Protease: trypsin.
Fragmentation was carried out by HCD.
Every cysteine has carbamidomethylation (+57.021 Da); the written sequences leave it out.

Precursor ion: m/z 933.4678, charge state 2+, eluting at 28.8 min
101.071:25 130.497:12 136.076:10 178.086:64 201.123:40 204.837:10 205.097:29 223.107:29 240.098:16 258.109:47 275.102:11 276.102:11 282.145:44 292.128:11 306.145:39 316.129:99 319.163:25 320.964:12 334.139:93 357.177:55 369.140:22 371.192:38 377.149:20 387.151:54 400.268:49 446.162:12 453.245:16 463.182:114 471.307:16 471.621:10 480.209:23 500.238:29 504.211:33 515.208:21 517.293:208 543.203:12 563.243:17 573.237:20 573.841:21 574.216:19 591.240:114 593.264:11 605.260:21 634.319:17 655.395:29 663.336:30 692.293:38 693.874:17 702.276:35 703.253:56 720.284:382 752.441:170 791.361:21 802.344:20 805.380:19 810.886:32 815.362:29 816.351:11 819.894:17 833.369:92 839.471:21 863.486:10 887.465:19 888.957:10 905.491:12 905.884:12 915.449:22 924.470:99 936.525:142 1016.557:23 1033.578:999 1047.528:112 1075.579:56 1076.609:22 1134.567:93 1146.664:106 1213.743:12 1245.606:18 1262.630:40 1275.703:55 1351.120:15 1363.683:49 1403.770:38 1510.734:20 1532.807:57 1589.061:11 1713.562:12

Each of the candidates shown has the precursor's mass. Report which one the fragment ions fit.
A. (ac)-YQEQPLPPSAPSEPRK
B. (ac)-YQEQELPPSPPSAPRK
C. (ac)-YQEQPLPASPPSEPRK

B
Tally of matched b and y ions: 7 for A, 18 for B and 7 for C.

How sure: 0.99
Fragment assignments:
y_3 +PRK 400.268
y_4 +A 471.307
y_6 +PS 655.395
y_7 +P 752.441
y_8 +S 839.471
y_9 +P 936.525
y_10 +P 1033.578
y_10^2+ 517.293
y_11 +L 1146.664
y_11^2+ 573.841
y_12 +E 1275.703
y_13 +Q 1403.770
y_14 +E 1532.807
b_2 +(ac)-YQ 334.139
b_3 +E 463.182
b_4 +Q 591.240
b_5 +E 720.284
b_6 +L 833.369
y_10-NH3 1016.557
y_13-NH3^2+ 693.874
b_2-H2O 316.129
b_4-NH3 574.216
b_5-H2O 702.276
b_5-NH3 703.253
b_6-H2O 815.362
a_1 178.086
a_2 306.145
a_4 563.243
a_5 692.293
precursor-H2O^2+ 924.470
internal-QE-H2O 240.098
internal-QE 258.109
internal-PPS 282.145
internal-EQE-H2O 369.140
internal-QEL 371.192
internal-EQE 387.151
internal-EQEL 500.238
internal-QEQE 515.208
imm(Q) 101.071
imm(Y) 136.076